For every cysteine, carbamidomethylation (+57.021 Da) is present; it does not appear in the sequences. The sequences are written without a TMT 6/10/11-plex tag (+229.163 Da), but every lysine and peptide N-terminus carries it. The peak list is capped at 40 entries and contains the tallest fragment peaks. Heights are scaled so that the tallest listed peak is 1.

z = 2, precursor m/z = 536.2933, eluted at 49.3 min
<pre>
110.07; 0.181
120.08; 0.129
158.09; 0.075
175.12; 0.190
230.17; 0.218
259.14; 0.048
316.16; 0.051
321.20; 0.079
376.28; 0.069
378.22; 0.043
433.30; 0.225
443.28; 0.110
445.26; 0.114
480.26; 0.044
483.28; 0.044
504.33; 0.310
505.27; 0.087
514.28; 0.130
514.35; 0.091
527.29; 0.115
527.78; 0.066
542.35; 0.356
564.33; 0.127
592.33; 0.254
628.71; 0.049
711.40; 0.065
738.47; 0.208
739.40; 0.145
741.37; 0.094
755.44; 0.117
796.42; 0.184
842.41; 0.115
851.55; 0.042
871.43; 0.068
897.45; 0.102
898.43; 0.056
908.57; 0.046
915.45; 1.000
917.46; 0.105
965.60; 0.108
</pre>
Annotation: y1 +R 175.12 | y4 +FGT 480.26 | y6 +NF 741.37 | b2 +TN 445.26 | b3 +F 592.33 | b4 +F 739.40 | b5 +G 796.42 | y1-NH3 158.09 | y2-NH3 259.14 | y3-NH3 316.16 | a3 564.33 | a4 711.40 | prec-H2O²⁺ 527.29 | prec-NH3²⁺ 527.78 | imm F 120.08 | intact tag 230.17
Likeliest peptide: TNFFGTR
ID confidence: 99%
Mods: only the fixed ones
Molecular formula: C46[13C]4H75N12[15N]O13
Error: +0.8 ppm
Intensity explained: 34%
Bonds covered: 6 of 6
Residues whose order the peaks leave open: none
Looks chimeric with: VNVPVIGGHAGK, charge 3, m/z 536.00; its peaks: y1 376.28 | y2 433.30 | b2 443.28 | y3 504.33 | b3 542.35 | b5 738.47 | y6 755.44 | b6 851.55 | b7 908.57 | b8 965.60

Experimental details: Taxonomy: Felis catus. Enzyme: trypsin. Acquisition was done on Orbitrap Fusion Lumos.